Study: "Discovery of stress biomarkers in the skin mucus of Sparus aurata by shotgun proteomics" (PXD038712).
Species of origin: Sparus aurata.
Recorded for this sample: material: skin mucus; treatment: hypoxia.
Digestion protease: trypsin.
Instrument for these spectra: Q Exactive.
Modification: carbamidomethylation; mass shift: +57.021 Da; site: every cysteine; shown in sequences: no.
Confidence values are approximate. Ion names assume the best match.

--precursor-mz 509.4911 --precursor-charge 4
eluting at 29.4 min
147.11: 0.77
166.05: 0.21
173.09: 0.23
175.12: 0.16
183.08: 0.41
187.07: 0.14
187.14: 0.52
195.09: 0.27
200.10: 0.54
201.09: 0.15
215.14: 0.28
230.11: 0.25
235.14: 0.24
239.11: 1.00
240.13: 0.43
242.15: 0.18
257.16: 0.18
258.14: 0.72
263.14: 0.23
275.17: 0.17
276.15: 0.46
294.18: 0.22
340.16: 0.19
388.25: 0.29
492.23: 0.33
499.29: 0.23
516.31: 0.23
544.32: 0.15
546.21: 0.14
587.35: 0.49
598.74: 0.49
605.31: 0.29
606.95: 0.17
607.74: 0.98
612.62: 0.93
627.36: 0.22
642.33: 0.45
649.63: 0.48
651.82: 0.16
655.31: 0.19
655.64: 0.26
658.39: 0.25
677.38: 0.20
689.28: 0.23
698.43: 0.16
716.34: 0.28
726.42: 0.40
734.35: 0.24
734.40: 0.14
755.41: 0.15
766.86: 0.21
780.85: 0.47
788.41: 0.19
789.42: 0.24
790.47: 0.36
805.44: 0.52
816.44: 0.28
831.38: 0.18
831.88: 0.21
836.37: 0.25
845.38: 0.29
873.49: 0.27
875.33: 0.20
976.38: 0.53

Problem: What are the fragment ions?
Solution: 147.11 y1 +K, 275.17 y2 +Q, 388.25 y3 +L, 516.31 y4 +Q, 587.35 y5 +A, 294.18 y5++, 658.39 y6 +A, 239.11 b2 +TH, 340.16 b3 +T, 607.74 b10++, 689.28 b11++ +Y, 257.16 y2-H2O, 258.14 y2-NH3, 499.29 y4-NH3, 598.74 b10-H2O++, 546.21 int CRND

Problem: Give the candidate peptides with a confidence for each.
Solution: THTAEECRNDYAAQLQK
Chance of being right: 90%

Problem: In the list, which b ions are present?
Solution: b2, b3, b10 and b11.

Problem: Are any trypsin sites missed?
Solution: Missed cleavages: 1; C-terminal to R8.

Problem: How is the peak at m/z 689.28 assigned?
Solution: m/z 689.28 = b11++; the first 11 residues (THTAEECRNDY), charge 2+.